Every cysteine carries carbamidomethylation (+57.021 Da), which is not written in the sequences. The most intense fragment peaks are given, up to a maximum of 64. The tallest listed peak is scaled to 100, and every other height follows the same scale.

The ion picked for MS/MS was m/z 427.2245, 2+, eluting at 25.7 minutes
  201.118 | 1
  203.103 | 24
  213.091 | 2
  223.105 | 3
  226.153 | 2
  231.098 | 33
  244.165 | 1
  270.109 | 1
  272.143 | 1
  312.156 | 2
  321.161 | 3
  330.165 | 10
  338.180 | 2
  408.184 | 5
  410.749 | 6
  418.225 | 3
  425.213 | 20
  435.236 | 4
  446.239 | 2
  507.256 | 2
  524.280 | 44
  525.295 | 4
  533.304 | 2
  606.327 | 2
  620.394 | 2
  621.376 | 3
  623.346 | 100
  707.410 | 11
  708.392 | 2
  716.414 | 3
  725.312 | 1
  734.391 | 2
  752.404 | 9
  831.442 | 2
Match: TEVVSYR [0.99]
Molecular formula: C37H60N10O13
Backbone bonds with an ion: 5 of 6
Neutral mass: 852.434 Da
Order not shown by the fragments: Y6-R7
Annotated peaks:
  201.118 | 1 <unassigned>
  203.103 | 24 <a2>
  213.091 | 2 <unassigned>
  223.105 | 3 <unassigned>
  226.153 | 2 <unassigned>
  231.098 | 33 <b2>
  244.165 | 1 <unassigned>
  270.109 | 1 <unassigned>
  272.143 | 1 <unassigned>
  312.156 | 2 <b3-18>
  321.161 | 3 <y2-17>
  330.165 | 10 <b3>
  338.180 | 2 <y2>
  408.184 | 5 <y3-17>
  410.749 | 6 <unassigned>
  418.225 | 3 <precursor-18^2+>
  425.213 | 20 <y3>
  435.236 | 4 <unassigned>
  446.239 | 2 <unassigned>
  507.256 | 2 <y4-17>
  524.280 | 44 <y4>
  525.295 | 4 <unassigned>
  533.304 | 2 <unassigned>
  606.327 | 2 <y5-17>
  620.394 | 2 <unassigned>
  621.376 | 3 <unassigned>
  623.346 | 100 <y5>
  707.410 | 11 <unassigned>
  708.392 | 2 <unassigned>
  716.414 | 3 <unassigned>
  725.312 | 1 <unassigned>
  734.391 | 2 <y6-18>
  752.404 | 9 <y6>
  831.442 | 2 <unassigned>

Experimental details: Source organism: Oncorhynchus mykiss. Conditions of this sample: material: posterior intestinal mucosa; treatment: Yersinia ruckeri biotype 2 (A7959-11) bath exposure; time: 3 days post exposure; extract: FASP tryptic digest. Proteins were subjected to digestion with trypsin. Acquisition instrument: TripleTOF 5600.